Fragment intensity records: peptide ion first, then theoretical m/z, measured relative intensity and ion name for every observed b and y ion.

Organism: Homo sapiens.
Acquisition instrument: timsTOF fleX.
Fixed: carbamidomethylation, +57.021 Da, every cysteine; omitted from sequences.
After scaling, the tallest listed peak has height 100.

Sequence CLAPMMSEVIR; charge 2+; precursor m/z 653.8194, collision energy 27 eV
274.122; 100.0% b2+ / 345.159; 65.2% b3+ / 387.271; 61.8% y3+ / 603.346; 59.6% y5+ / 704.293; 54.0% b6+ /
734.387; 100.0% y6+ / 962.480; 25.9% y8+ / 1033.517; 59.6% y9+

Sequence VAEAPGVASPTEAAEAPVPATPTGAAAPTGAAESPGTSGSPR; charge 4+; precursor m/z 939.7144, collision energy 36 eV
300.155; 70.5% b3+ / 371.193; 77.1% b4+ / 423.209; 56.6% y9++ / 604.305; 22.1% y6+ / 624.335; 45.1% b7+ /
637.802; 54.1% y14++ / 661.326; 41.8% y7+ / 686.329; 100.0% y15++ / 695.372; 49.2% b8+ / 721.847; 63.9% y16++ /
757.366; 40.2% y17++ / 758.379; 53.3% y8+ / 782.404; 54.1% b9+ / 845.411; 26.2% y9+ / 879.457; 27.9% b10+ /
920.445; 56.6% y21++ / 970.969; 18.0% y22++ / 974.454; 41.0% y10+ / 980.505; 65.6% b11+ / 1045.491; 18.8% y11+ /
1055.014; 70.5% y24++ / 1104.548; 64.8% y25++ / 1109.547; 16.4% b12+ / 1153.075; 37.7% y26++ / 1173.549; 38.5% y13+ /
1251.622; 18.0% b14+ / 1253.114; 38.5% y28++ / 1371.650; 38.5% y15+ / 1380.664; 8.2% b15+ / 1451.701; 36.9% b16+

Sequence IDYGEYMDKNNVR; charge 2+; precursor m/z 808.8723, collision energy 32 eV
449.203; 53.3% b4+ / 578.246; 23.4% b5+ / 630.368; 29.0% y5+ / 741.309; 100.0% b6+ / 745.395; 57.0% y6+ /
876.436; 42.1% y7+ / 987.376; 45.8% b8+ / 1039.499; 9.3% y8+

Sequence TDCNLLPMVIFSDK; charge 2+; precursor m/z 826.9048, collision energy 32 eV
349.172; 41.3% y3+ / 491.155; 19.0% b4+ / 496.240; 54.0% y4+ / 604.240; 58.7% b5+ / 609.324; 19.8% y5+ /
708.393; 55.6% y6+ / 717.324; 57.1% b6+ / 839.433; 61.1% y7+ / 936.486; 100.0% y8+ / 1044.485; 35.7% b9+ /
1049.570; 89.7% y9+ / 1157.569; 34.9% b10+

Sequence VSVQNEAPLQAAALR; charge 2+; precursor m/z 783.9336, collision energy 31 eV
288.203; 43.7% y2+ / 359.240; 27.4% y3+ / 414.235; 36.0% b4+ / 430.277; 45.2% y4+ / 501.314; 37.1% y5+ /
528.278; 33.5% b5+ / 629.373; 20.8% y6+ / 657.320; 42.7% b6+ / 728.357; 37.6% b7+ / 742.457; 30.0% y7+ /
825.410; 17.8% b8+ / 839.510; 100.0% y8+ / 910.547; 64.5% y9+ / 938.494; 35.5% b9+ / 1039.589; 44.7% y10+ /
1066.553; 21.8% b10+ / 1153.632; 25.9% y11+ / 1208.627; 11.7% b12+ / 1279.664; 39.1% b13+ / 1281.691; 24.4% y12+ /
1392.748; 33.0% b14+

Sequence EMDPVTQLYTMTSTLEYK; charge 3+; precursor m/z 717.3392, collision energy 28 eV
261.090; 72.8% b2+ / 376.117; 63.0% b3+ / 439.219; 53.2% y3+ / 486.739; 57.6% y8++ / 537.263; 100.0% y9++ /
552.303; 40.2% y4+ / 572.238; 47.8% b5+ / 618.794; 91.3% y10++ / 653.350; 48.9% y5+ / 673.286; 12.0% b6+ /
740.383; 55.4% y6+ / 801.345; 81.5% b7+ / 841.430; 76.1% y7+ / 887.950; 68.5% y15++ / 914.429; 48.9% b8+ /
945.464; 68.5% y16++ / 972.471; 67.4% y8+ / 1073.518; 77.2% y9+ / 1077.492; 64.1% b9+ / 1178.540; 63.0% b10+ /
1236.582; 63.0% y10+ / 1349.666; 63.0% y11+

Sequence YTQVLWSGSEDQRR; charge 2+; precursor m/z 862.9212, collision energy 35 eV
459.279; 79.4% y3+ / 934.434; 100.0% y8+ / 1266.564; 42.7% b11+ / 1332.666; 77.9% y11+ / 1394.622; 13.2% b12+

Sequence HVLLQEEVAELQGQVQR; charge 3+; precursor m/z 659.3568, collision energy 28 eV
303.178; 56.7% y2+ / 350.219; 37.9% b3+ / 402.246; 27.2% y3+ / 414.738; 47.8% y7++ / 425.227; 66.1% b7++ /
463.303; 17.4% b4+ / 474.761; 58.9% b8++ / 479.259; 36.2% y8++ / 510.280; 47.8% b9++ / 514.778; 40.2% y9++ /
530.305; 52.7% y4+ / 564.312; 37.5% y10++ / 574.801; 76.8% b10++ / 587.326; 100.0% y5+ / 591.361; 39.7% b5+ /
628.833; 17.9% y11++ / 631.343; 56.7% b11++ / 695.372; 35.7% b12++ / 715.385; 84.8% y6+ / 720.404; 39.3% b6+ /
723.883; 23.2% b13++ / 828.469; 68.3% y7+ / 837.446; 24.5% b15++ / 849.446; 31.7% b7+ / 870.468; 29.9% y15++ /
948.515; 40.2% b8+ / 957.511; 34.8% y8+ / 1019.552; 22.3% b9+ / 1028.548; 10.3% y9+ / 1127.617; 13.4% y10+ /
1148.595; 39.3% b10+ / 1256.659; 21.0% y11+ / 1261.679; 21.4% b11+ / 1389.737; 4.0% b12+

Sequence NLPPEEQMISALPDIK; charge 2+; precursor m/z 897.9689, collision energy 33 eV
375.224; 62.7% y3+ / 472.277; 100.0% y4+ / 585.361; 74.6% y5+ / 808.384; 47.8% b7+ / 987.554; 53.7% y9+ /
1052.508; 92.5% b9+

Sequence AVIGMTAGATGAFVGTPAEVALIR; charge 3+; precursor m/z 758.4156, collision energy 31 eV
341.218; 32.7% b4+ / 401.287; 22.4% y3+ / 434.766; 100.0% y8++ / 472.259; 32.7% b5+ / 472.324; 41.8% y4+ /
485.290; 43.0% y9++ / 571.393; 27.3% y5+ / 573.307; 27.9% b6+ / 644.344; 40.6% b7+ / 700.435; 41.2% y6+ /
701.365; 53.3% b8+ / 771.472; 40.6% y7+ / 772.402; 45.5% b9+ / 868.525; 65.5% y8+ / 930.471; 31.5% b11+ /
969.573; 12.1% y9+ / 1001.508; 33.9% b12+ / 1026.594; 76.4% y10+ / 1125.663; 26.7% y11+ / 1148.577; 5.5% b13+ /
1247.645; 13.9% b14+ / 1272.731; 33.9% y12+

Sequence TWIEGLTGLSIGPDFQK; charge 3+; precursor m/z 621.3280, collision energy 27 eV
288.134; 27.5% b2+ / 317.663; 54.6% y5++ / 346.174; 30.3% y6++ / 401.218; 18.3% b3+ / 402.716; 22.7% y7++ /
422.240; 13.9% y3+ / 530.261; 29.5% b4+ / 537.267; 4.8% y4+ / 581.809; 29.9% y11++ / 634.320; 41.4% y5+ /
638.351; 26.3% y12++ / 691.341; 100.0% y6+ / 700.366; 30.3% b6+ / 801.414; 31.5% b7+ / 804.425; 18.3% y7+ /
858.436; 14.3% b8+ / 891.457; 41.4% y8+ / 971.520; 18.3% b9+ / 1004.541; 14.7% y9+ / 1058.552; 37.8% b10+ /
1061.563; 17.9% y10+ / 1162.610; 26.3% y11+

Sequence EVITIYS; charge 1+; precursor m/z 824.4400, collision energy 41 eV
229.118; 56.9% b2+ / 269.113; 100.0% y2+ / 342.202; 80.7% b3+ / 443.250; 75.2% b4+ / 483.245; 99.1% y4+ /
556.334; 73.4% b5+ / 596.329; 69.7% y5+ / 719.397; 67.9% b6+